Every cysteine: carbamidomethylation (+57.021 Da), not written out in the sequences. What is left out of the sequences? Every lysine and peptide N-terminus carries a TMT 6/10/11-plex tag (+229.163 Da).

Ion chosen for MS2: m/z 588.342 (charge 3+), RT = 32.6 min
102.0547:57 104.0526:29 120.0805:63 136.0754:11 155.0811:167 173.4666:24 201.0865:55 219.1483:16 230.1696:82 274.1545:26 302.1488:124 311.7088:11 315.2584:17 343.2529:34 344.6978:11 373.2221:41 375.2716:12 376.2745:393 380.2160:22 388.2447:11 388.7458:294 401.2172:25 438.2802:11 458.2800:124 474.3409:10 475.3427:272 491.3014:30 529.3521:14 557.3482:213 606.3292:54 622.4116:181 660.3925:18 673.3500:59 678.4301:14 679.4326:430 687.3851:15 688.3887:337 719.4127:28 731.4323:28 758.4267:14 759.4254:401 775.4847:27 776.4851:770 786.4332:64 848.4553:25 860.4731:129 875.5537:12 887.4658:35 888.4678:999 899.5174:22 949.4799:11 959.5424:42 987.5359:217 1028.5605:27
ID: IDVMAEVPGFVK
Posterior probability: 99%
Molecular formula: C76[13C]8H137N15[15N]2O21S; Intensity explained: 90%; Protein match: Survival factor 1 (CTHT_0031420, G0S4L4); Neutral mass: 1762.004 Da; Order not fixed by the main ion series: none
Annotated peaks: {"888.47": "b6", "776.49": "y5", "679.43": "y4", "759.43": "b5", "376.27": "y1", "688.39": "b4", "388.75": "y5²⁺", "475.34": "y2", "987.54": "b7", "557.35": "b3", "622.41": "y3", "155.08": "internal PG", "860.47": "a6", "302.15": "internal PGF", "458.28": "b2", "230.17": "whole tag", "120.08": "immonium F", "102.05": "immonium E", "201.09": "internal AE", "959.54": "a7", "343.25": "b1", "104.05": "immonium M", "731.43": "a5", "401.22": "internal VPGF", "660.39": "a4", "315.26": "a1", "529.35": "a3", "875.55": "y6", "311.71": "y3²⁺", "438.28": "y6²⁺"}

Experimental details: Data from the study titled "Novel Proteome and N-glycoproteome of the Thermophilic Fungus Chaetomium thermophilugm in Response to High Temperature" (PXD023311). Species of origin: Thermochaetoides thermophila. Mycelium ground in liquid nitrogen, phenol extraction, trypsin digestion, TMT-10plex labelling, high-pH reversed-phase fractionation; HILIC glycopeptide enrichment with PNGase F deglycosylation; nanoLC-MS/MS data-dependent acquisition on Orbitrap. Recorded for this sample: strain: CGMCC 3.17990; material: mycelium; medium: CCM medium; time: 3 days growth; temperature: 30, 50 and 55 °C mixed in one TMT set; fraction: 10. Proteolytic enzyme: trypsin. MS/MS on Q Exactive Plus, fragmentation by HCD.